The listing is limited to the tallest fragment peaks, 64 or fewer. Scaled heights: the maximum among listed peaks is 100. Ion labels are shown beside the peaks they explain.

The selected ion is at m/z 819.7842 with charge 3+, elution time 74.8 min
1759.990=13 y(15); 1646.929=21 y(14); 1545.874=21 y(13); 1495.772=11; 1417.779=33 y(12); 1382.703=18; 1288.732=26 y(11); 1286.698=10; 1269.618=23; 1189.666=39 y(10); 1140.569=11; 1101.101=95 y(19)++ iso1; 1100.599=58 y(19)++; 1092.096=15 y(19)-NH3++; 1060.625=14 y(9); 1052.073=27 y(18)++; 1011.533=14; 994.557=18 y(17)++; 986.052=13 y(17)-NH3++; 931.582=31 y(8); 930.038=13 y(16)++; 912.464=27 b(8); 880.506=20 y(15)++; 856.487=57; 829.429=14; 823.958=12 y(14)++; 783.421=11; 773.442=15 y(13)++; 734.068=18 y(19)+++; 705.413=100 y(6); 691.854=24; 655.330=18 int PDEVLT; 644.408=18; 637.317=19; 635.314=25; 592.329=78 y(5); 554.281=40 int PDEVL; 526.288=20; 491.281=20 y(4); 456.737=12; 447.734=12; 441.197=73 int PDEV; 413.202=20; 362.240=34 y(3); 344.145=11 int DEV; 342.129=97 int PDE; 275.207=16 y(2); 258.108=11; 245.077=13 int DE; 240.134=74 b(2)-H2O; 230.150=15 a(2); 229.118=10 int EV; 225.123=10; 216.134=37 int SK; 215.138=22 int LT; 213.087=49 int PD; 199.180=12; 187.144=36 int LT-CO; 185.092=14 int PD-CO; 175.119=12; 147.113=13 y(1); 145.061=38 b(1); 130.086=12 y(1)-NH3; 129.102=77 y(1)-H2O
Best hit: [Carbamyl]-TLPDEVLTKEVEELILTESKK (almost certain, 99%)
Monoisotopic mass: 2456.3262 Da
Matched intensity: 80%
Bonds covered: 19 of 20
Protein: Apoptosis inhibitor 5 (API5, Q9BZZ5)
Location: 161-181
Organism: Homo sapiens
Neutral mass: 2456.331 Da
Stretches of unproven order: none

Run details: Sample source (organism): Homo sapiens. Conditions of this sample: clinical group: histologically normal; time: fetal; material: testis; extract: basic reversed-phase peptide fractionation; method: basic reversed-phase fractionation, LTQ Orbitrap Elite; fraction: 06. Protease used: trypsin. Fragmentation = HCD.